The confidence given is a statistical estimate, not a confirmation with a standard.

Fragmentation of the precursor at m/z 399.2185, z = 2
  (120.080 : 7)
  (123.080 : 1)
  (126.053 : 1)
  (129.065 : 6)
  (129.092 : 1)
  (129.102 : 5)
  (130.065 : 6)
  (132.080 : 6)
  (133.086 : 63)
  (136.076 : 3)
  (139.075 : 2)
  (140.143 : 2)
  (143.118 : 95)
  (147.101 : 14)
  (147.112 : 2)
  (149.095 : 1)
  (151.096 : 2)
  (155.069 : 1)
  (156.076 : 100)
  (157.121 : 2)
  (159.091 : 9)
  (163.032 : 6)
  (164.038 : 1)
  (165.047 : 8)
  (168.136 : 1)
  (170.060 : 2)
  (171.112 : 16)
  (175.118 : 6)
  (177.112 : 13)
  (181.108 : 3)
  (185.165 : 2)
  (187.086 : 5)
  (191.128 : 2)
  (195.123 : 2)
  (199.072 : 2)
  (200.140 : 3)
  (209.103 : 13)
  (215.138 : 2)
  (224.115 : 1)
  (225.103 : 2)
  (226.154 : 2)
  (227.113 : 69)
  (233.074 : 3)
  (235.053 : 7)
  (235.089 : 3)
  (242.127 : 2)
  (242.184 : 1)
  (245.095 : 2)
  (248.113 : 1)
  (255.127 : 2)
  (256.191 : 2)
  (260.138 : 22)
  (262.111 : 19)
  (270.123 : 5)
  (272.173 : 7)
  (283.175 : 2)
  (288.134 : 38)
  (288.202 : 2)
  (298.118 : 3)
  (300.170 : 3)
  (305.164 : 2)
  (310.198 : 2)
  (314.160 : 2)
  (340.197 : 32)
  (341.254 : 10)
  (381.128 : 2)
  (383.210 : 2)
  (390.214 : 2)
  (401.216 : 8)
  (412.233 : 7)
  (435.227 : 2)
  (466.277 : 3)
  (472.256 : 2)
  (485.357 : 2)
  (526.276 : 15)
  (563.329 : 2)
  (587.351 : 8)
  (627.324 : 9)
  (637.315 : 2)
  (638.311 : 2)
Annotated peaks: 156.08 (y1); 227.11 (y2); 340.20 (y3); 526.28 (y4); 627.32 (y5); 171.11 (b2); 209.10 (y2-H2O); 143.12 (a2); 390.21 (parent-H2O++); 215.14 (int(LT)); 260.14 (int(TW-CO)); 270.12 (int(TW-H2O)); 272.17 (int(WI-CO)); 288.13 (int(TW)); 300.17 (int(WI)); 401.22 (int(LTW)); 472.26 (int(TWIA)); 159.09 (imm. W)
Top candidate: GLTWIAH
Probability correct: 0.95
Next best: n/a
Chemical formula: C38H56N10O9 | Calculated monoisotopic mass: 796.4232 Da | Precursor mass error: -0.9 ppm | Intensity explained: 61% | Bond coverage: 5 of 6 | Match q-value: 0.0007 | Cleavage: one end was not made by the enzyme

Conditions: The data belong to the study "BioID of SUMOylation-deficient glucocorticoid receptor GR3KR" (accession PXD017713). The sample was prepared from Homo sapiens. Experimental condition: strain: Flp-In 293 T-REx; material: cells; genotype: BirA*-GR3KR SUMOylation-deficient glucocorticoid receptor (K277,293,703R), tetracycline-inducible; treatment: dexamethasone; time: 6 h; extract: Strep-Tactin biotin pull-down. Protein digestion was performed with trypsin. Measured on LTQ Orbitrap Elite (HCD).